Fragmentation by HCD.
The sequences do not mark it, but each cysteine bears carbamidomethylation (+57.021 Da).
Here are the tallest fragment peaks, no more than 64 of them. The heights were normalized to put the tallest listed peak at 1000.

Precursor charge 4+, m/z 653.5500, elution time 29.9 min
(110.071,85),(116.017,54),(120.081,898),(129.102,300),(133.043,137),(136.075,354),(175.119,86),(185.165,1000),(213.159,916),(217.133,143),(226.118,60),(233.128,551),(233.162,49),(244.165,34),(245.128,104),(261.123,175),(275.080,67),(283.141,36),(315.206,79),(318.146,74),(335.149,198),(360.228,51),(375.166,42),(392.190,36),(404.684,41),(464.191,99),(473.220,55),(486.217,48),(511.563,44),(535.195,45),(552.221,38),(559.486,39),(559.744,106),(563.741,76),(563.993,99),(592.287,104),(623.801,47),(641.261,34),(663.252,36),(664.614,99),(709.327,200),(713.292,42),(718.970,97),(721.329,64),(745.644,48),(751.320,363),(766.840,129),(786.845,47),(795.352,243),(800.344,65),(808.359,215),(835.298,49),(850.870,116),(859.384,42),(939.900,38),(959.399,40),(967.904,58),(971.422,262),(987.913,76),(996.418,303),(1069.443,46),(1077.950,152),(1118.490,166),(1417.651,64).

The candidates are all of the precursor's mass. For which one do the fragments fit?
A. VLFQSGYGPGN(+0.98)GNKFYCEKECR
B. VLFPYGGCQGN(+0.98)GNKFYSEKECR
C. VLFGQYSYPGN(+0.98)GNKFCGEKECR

B - VLFPYGGCQGN(+0.98)GNKFYSEKECR. The b and y ions that match come to 9 for A, 28 for B and 9 for C.

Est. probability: 0.99
Peak annotations: immonium F = 120.081, immonium C(cam) = 133.043, immonium Y = 136.075, y1 = 175.119, a2 = 185.165, b2 = 213.159, FP-CO internal = 217.133, PY-CO internal = 233.128, FP internal = 245.128, PY internal = 261.123, GGC internal = 275.080, PYG internal = 318.146, y2 = 335.149, b3 = 360.228, PYGG internal = 375.166, y6(2+) = 404.684, y3 = 464.191, y11(3+) = 473.220, y7(2+) = 486.217, y12(3+) = 511.563, PYGGC internal = 535.195, y8(2+) = 559.744, y19(4+) = 563.741, y19(4+) iso1 = 563.993, y4 = 592.287, y9(2+) = 623.801, PYGGCQ internal = 663.252, y17(3+) = 664.614, y11(2+) = 709.327, y18(3+) = 718.970, y5 = 721.329, y19(3+) = 751.320, y12(2+) = 766.840, y13-NH3(2+) = 786.845, y13(2+) = 795.352, y20(3+) = 800.344, y6 = 808.359, y14-NH3(2+) = 850.870, y14(2+) = 859.384, y16-NH3(2+) = 959.399, y16(2+) = 967.904, y7 = 971.422, y17-NH3(2+) = 987.913, y17(2+) = 996.418, y18-NH3(2+) = 1069.443, y18(2+) = 1077.950, y8 = 1118.490, y11 = 1417.651